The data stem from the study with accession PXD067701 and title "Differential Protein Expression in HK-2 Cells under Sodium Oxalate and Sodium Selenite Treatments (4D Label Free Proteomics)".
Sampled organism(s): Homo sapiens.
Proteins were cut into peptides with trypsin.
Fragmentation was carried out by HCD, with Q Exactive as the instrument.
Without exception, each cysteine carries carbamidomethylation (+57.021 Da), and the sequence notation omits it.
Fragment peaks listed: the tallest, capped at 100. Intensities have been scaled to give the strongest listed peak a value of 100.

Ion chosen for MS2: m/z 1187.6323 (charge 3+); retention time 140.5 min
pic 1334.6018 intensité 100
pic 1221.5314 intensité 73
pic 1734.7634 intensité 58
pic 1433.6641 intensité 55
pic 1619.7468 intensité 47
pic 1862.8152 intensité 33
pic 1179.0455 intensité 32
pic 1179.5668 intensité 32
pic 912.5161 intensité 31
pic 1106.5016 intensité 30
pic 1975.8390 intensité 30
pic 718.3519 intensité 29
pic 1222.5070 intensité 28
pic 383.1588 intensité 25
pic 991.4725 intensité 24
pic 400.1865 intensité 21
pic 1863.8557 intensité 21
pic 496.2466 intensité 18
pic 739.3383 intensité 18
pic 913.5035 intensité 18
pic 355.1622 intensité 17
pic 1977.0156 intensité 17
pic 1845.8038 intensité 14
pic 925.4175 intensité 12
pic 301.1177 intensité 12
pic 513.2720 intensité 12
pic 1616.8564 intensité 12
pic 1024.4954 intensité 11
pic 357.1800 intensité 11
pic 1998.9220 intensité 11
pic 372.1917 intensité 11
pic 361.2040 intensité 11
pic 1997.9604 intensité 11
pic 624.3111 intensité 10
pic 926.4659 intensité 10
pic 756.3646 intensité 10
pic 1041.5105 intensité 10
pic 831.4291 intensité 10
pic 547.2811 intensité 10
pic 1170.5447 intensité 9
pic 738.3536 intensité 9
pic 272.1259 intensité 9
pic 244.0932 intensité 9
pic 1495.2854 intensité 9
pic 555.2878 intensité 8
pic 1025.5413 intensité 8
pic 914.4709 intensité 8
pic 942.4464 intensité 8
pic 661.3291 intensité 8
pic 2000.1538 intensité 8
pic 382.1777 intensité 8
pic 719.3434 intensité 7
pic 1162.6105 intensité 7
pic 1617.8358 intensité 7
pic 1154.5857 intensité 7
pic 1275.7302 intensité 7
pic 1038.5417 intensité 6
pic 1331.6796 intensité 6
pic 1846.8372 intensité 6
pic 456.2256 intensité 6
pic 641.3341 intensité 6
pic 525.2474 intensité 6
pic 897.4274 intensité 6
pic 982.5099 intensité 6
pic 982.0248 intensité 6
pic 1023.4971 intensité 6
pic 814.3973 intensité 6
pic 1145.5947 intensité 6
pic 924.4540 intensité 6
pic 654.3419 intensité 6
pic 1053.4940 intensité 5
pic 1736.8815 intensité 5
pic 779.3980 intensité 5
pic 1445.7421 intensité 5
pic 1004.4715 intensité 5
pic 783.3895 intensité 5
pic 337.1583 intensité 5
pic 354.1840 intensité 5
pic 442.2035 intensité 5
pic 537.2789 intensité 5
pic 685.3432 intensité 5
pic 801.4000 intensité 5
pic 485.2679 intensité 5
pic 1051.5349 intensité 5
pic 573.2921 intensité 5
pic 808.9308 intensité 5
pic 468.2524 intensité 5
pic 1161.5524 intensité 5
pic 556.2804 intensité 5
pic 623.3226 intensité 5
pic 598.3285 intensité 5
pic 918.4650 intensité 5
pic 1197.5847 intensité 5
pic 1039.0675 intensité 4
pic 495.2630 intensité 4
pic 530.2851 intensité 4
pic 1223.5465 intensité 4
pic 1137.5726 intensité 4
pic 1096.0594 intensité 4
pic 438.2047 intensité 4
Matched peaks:
| m/z | ion |
|---|---|
| 912.5161 | y7+ |
| 355.1622 | b4-H2O+ |
| 1616.8564 | y13+ |
| 272.1259 | b3+ |
| 555.2878 | b6-H2O+ |
| 1275.7302 | y10+ |
| 1038.5417 | y18++ |
| 982.0248 | y17++ |
| 1145.5947 | y20++ |
| 654.3419 | b7-H2O+ |
| 1736.8815 | y31-NH3++ |
| 783.3895 | b8-H2O+ |
| 801.4000 | b8+ |
| 573.2921 | b6+ |
| 808.9308 | y13++ |
| 1096.0594 | y19++ |
What it could be:
1. AAETTVVEVEEIVDIGAFAPEDIHIPQIYVHR	90%
Molecular formula: C161H250N40O51
Precursor mass error: +15.5 ppm
Share of listed intensity explained: 10%
Bonds covered: 10 of 31
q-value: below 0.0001
Observed mass: 3559.875 Da
Residues whose order the peaks leave open: A1-E3, T4-V6, V7-E8, V9-I12, G16-A19, P20-D22, I23-I25, P26-R32